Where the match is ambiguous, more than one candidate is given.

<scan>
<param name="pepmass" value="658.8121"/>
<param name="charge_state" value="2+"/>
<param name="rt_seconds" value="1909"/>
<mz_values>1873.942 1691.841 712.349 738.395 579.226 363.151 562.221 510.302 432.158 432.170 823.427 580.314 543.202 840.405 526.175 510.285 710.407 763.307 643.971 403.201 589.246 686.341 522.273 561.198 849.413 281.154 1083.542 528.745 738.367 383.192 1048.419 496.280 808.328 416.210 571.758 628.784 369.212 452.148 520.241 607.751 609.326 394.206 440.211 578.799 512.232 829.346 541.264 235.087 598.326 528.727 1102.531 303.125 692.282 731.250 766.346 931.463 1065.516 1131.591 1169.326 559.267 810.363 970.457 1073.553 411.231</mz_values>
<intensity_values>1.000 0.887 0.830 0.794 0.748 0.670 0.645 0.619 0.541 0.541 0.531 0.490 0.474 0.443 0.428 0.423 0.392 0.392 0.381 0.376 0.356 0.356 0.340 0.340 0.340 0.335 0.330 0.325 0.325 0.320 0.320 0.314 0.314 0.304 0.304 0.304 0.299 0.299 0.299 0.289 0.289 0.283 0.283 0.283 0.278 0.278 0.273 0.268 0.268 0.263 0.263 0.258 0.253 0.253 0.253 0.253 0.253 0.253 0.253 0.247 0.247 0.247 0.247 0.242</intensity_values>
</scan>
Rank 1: IEPGIDITDQSE, about even
Observed mass: 1315.610 Da
Annotation: 363.151 = y3, 510.285 = b5, 579.226 = y5, 710.407 = a7, 738.395 = b7, 1065.516 = b10-17

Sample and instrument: The sample was prepared from Caulobacter vibrioides NA1000. Conditions of this sample: strain: NA1000; medium: PYE. Proteins were digested with trypsin. These spectra were measured on timsTOF Pro.